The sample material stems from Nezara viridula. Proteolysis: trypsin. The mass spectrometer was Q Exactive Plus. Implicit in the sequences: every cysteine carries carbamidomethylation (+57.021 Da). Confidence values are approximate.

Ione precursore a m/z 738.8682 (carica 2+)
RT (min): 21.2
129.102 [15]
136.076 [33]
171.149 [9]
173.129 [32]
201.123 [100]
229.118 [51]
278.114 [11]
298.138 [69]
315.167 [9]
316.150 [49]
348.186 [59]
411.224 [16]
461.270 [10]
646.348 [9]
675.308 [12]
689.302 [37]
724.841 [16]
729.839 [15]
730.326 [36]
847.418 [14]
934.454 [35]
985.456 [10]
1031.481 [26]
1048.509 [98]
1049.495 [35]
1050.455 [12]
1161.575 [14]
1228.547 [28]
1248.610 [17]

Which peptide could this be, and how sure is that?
{"DISINSNSNAISNK": 0.99}

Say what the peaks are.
[(129.10, "y1-18"), (201.12, "a2"), (229.12, "b2"), (298.14, "b3-18"), (315.17, "int(SIN)"), (316.15, "b3"), (348.19, "y3"), (411.22, "b4-18"), (461.27, "y4"), (646.35, "y6"), (847.42, "y8"), (934.45, "y9"), (1031.48, "y10-17"), (1048.51, "y10"), (1161.58, "y11"), (1248.61, "y12")]

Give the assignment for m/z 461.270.
m/z 461.270 is due to y4, that is, the last 4 residues (ISNK), charge 1+.

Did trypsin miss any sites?
Missed sites: 0.